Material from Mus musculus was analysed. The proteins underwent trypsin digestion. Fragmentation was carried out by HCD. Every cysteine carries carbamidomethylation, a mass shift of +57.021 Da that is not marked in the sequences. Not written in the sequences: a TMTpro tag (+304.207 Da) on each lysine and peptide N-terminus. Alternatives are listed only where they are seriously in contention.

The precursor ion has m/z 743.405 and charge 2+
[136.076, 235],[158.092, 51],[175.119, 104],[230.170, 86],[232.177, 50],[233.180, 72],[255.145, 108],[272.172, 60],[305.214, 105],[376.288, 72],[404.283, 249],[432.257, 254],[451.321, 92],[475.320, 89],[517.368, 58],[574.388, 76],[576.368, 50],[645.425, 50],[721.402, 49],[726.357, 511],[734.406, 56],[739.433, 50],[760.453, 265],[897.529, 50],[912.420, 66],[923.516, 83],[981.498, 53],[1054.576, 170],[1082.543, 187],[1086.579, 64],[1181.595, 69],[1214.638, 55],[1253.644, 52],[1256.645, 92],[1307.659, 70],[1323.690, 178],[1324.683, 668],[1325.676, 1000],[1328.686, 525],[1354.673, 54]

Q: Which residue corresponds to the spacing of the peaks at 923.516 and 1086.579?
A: The step is 163.063; tyrosine (Y) has residue mass 163.063 and matches it.

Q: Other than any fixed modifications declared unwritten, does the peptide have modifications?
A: No.

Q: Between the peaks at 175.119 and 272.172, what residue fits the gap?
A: The observed gap, 97.053, agrees with the residue mass of proline (P), 97.053.

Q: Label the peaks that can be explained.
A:
  175.119 y1 +R
  272.172 y2 +P
  726.357 y5 +YYQ
  912.420 y7 +AD
  475.320 b2 +GL
  574.388 b3 +V
  645.425 b4 +A
  760.453 b5 +D
  923.516 b6 +Y
  1086.579 b7 +Y
  1214.638 b8 +Q
  158.092 y1-NH3
  255.145 y2-NH3
  734.406 parent-H2O++
  136.076 imm(Y)
  305.214 intact tag

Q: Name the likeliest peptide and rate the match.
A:
  GLVADYYQPR	99%

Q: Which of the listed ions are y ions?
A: y1, y2, y5 and y7.

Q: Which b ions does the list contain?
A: b2, b3, b4, b5, b6, b7 and b8.

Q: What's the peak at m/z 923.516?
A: m/z: 923.516 | Ion: b6 | Description: the first 6 residues (GLVADY), charge 1+

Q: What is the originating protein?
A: Alpha-N-acetylglucosaminidase (Naglu, O88325), residues 663 to 672.